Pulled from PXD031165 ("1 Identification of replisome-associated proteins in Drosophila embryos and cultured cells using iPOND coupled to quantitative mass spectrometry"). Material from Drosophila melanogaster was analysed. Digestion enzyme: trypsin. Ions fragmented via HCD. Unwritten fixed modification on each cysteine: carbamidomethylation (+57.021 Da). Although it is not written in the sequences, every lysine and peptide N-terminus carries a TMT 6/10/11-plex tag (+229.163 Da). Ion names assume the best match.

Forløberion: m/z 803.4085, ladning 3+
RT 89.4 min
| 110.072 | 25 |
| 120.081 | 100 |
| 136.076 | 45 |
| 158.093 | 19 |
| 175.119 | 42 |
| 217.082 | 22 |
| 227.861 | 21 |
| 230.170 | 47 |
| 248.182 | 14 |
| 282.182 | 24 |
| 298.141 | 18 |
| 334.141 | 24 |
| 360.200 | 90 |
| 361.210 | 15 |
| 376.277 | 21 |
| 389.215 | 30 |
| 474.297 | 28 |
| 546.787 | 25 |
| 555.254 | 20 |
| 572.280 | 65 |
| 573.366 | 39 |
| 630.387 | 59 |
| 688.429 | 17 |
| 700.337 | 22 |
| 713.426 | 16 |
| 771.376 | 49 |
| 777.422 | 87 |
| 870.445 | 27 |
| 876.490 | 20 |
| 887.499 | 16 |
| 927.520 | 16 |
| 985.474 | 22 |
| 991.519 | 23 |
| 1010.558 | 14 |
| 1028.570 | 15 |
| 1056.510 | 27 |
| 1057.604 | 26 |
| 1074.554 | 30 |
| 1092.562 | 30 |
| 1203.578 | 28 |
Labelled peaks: y1 175.12, y3 360.20, y5 572.28, y6 700.34, y7 771.38, y8 870.45, y9 985.47, y10 1056.51, y11 1203.58, b1 361.21, b2 474.30, b3 573.37, b4 630.39, b5 777.42, b6 876.49, b7 991.52, b8 1092.56, y1-NH3 158.09, y5-NH3 555.25, b5-CH4SO 713.43, b7-CH4SO 927.52, b8-CH4SO 1028.57, b8-H2O 1074.55, int. DT 217.08, int. FAD 334.14, imm F 120.08, tag ion 230.17
Putative peptide: MLVGM(ox)VDTIFADVAQPDQGR [99%]
PTMs: oxidation on M5; Explained intensity: 77%; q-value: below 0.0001; Residues the ladder does not order: P16-D17, Q18-G19